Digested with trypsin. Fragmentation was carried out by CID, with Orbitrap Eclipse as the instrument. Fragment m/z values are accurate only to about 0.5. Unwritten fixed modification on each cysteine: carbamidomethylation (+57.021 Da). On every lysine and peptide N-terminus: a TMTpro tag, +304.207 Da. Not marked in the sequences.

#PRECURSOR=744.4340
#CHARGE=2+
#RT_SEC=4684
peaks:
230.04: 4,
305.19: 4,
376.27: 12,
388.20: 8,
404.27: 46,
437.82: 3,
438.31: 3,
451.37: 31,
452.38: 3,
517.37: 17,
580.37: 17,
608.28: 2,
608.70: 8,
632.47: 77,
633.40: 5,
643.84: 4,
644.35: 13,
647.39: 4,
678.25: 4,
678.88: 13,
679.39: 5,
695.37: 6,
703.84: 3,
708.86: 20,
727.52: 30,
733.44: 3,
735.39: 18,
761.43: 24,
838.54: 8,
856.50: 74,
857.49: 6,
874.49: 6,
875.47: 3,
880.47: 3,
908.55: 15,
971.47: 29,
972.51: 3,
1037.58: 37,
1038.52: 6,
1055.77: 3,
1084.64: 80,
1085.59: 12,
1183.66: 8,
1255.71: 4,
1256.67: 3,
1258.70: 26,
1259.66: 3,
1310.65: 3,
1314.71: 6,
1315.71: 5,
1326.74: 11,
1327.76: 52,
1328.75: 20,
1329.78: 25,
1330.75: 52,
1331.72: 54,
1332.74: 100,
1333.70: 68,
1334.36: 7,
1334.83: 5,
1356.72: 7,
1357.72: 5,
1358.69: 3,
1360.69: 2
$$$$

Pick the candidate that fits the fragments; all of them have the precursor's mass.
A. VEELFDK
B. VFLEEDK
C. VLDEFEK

Choice C (VLDEFEK). The number of matched b and y ions is 4 for A, 5 for B and 12 for C.

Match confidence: confident
Fragment ions:
- a1, 376.27
- b1, 404.27
- y1, 451.37
- y1 iso1, 452.38
- b2, 517.37
- y2, 580.37
- b3, 632.47
- b3 iso1, 633.40
- y3, 727.52
- a4, 733.44
- precursor-18(2+), 735.39
- b4, 761.43
- y4-18, 838.54
- y4, 856.50
- y4 iso1, 857.49
- a5, 880.47
- b5, 908.55
- y5, 971.47
- y5 iso1, 972.51
- b6, 1037.58
- b6 iso1, 1038.52
- y6, 1084.64
- y6 iso1, 1085.59